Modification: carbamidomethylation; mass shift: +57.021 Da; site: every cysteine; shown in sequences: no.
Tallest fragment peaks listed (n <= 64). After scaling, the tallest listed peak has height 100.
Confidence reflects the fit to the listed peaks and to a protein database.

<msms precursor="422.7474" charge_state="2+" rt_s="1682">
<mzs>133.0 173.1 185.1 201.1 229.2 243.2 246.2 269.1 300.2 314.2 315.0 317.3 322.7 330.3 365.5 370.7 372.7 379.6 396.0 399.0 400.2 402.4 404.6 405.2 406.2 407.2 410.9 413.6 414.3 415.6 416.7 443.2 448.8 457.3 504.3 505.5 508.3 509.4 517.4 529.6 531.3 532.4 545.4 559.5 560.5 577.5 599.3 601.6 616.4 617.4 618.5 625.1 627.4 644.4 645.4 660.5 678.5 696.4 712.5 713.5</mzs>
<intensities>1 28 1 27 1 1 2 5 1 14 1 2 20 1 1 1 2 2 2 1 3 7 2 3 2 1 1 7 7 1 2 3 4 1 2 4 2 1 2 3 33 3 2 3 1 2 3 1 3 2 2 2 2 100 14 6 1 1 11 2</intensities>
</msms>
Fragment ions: y(3) +RLN = 402.4, y(4) +E = 531.3, y(5) +L = 644.4, y(5)²⁺ = 322.7, b(2) +SL = 201.1, b(3) +L = 314.2, b(4) +E = 443.2, b(5) +R = 599.3, b(6) +L = 712.5, y(5)-NH3 = 627.4, a(2) = 173.1, y(4) 13C = 532.4, y(5) 13C = 645.4, b(6) 13C = 713.5
Interpretation: SLLERLN, 0.99
Molecular formula: C36H65N11O12; Monoisotopic mass: 843.4814 Da; Precursor error: -1.4 ppm; Intensity explained: 72%; Backbone bonds with an ion: 5 of 6; Protein match: Uncharacterized protein YqeY (yqeY, P54464); Location: 2-8; Peptide ends: one end was not made by the enzyme; Order taken from the database: S1-L2

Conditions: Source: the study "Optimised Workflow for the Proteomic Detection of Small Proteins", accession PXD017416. The biological source of the sample is Bacillus subtilis subsp. subtilis str. 168. Experimental condition: strain: 168 trp+; material: cells (intracellular proteins); extract: Lys-C digest; method: LTQ Orbitrap Elite, CID. Fragmentation by CID. Low-resolution MS/MS; allow 0.5 m/z on fragment masses.